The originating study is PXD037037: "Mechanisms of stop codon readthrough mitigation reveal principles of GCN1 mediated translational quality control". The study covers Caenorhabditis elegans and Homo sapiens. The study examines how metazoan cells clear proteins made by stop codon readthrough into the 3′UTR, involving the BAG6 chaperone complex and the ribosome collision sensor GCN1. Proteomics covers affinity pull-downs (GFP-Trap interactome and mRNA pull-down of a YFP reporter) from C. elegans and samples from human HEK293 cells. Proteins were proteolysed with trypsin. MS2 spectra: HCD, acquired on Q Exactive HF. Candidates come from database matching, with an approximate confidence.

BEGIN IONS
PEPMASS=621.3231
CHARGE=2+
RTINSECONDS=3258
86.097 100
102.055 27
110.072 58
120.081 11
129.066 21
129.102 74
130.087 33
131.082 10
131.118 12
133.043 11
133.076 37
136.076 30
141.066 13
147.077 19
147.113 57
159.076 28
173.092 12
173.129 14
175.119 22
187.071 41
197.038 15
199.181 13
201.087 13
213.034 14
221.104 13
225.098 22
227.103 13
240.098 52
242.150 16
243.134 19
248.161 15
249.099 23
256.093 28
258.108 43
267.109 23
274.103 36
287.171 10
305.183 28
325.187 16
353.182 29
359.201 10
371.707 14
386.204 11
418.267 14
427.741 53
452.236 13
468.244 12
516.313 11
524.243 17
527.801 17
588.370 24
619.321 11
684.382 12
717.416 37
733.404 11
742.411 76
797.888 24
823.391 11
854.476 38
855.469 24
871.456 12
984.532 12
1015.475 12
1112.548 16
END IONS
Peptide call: EQLEPELQQK (secure)
Modified residues: none
Precursor error: +1.4 ppm
Backbone bonds with an ion: 5 of 9
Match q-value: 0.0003
Species: Caenorhabditis elegans
Neutral mass: 1240.632 Da
Marked peaks:
  86.097 Imm-L/I
  742.411 y6
  129.102 y1-H2O
  147.113 y1
  240.098 b2-H2O
  258.108 b2
  130.087 y1-NH3
  353.182 b3-H2O
  102.055 a1
  371.707 y6 2+
  468.244 internal-QLEP
  871.456 y7
  984.532 y8
  516.313 y4
  386.204 y3-NH3